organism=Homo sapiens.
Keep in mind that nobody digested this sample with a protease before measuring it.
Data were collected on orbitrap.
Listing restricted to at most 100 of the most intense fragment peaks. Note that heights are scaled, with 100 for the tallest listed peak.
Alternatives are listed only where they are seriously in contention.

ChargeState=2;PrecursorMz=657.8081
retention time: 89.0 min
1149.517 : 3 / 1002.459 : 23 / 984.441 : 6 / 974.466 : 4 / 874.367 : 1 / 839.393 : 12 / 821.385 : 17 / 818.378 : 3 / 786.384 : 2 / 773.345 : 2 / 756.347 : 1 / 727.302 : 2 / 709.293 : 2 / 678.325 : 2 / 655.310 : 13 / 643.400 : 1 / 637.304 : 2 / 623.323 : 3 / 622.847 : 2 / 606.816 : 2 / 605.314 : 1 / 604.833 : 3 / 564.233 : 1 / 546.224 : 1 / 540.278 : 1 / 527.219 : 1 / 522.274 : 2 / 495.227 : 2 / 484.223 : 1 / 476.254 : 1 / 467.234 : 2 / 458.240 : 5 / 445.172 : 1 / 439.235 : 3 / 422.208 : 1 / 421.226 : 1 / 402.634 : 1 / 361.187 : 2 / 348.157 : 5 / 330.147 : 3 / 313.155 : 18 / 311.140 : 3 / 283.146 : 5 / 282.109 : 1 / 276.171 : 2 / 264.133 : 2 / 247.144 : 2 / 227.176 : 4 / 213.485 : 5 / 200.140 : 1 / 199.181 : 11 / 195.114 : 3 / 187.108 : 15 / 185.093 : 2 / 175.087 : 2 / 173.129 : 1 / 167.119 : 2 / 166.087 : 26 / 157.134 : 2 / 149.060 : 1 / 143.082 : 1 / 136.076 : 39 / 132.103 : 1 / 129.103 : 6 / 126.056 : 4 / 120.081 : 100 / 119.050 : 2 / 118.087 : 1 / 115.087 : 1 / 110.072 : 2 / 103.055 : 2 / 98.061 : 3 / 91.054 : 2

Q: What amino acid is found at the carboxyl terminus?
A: Phenylalanine, symbol F.

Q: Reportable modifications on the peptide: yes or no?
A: No, there is none to report.

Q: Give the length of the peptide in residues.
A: 10 residues in total.

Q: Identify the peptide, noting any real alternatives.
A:
#1 KFYTDPSYFF | 99%

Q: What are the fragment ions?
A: y1 (166.087), y2 (313.155), b2 (276.171), b3 (439.235), b4 (540.278), b5 (655.310), b7 (839.393), b8 (1002.459), b9 (1149.517), b3-H2O (421.226), b3-NH3 (422.208), b4-H2O (522.274), b5-H2O (637.304), b7-H2O (821.385), b8-H2O (984.441), a8 (974.466), int(PS) (185.093), int(FY-CO) (283.146), int(FY) (311.140), int(PSY-H2O) (330.147), int(PSY) (348.157), int(PSYF) (495.227), int(FYTD) (527.219), immonium F (120.081), immonium Y (136.076)

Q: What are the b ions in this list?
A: b2, b3, b4, b5, b7, b8 and b9.

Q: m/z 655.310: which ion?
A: The ion b5 accounts for m/z 655.310: the first 5 residues (KFYTD), charge 1+.